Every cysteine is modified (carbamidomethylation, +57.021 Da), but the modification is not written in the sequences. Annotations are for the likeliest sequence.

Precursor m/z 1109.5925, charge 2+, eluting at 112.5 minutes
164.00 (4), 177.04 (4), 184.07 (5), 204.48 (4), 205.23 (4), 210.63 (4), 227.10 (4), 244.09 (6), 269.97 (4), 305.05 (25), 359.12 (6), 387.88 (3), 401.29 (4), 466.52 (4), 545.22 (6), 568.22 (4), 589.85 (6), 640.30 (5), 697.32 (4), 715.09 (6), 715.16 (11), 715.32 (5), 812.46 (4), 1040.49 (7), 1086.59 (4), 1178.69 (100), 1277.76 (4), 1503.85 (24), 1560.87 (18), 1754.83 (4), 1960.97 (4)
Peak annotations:
401.29  y3 +LLR
1178.69  y11
589.85  y11^2
1277.76  y12 +V
1503.85  y14 +PE
1560.87  y15 +G
545.22  b5
715.32  b7 +LG
1040.49  b10 +PEV
640.30  b6-H2O
697.32  b7-H2O
227.10  int(PE)
244.09  int(DQ)
359.12  int(DQD)
Shortlist: {"SVDQDLGPEVPPENVLGALLR": "fairly confident, 90%"}
PTMs: none
Monoisotopic mass: 2217.1641 Da
Matched intensity: 67%
Bond coverage: 6 of 20
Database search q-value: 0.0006
Source protein: ProSAAS (Pcsk1n, Q9QXV0)
Residues: 219-239
Organism: Mus musculus
Measured neutral mass: 2217.170 Da

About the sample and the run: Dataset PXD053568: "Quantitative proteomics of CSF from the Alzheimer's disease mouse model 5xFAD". Derived from Mus musculus. The sample: material: cerebrospinal fluid. Protein digestion was performed with trypsin. The spectra come from Q Exactive HF, and fragmentation was by HCD.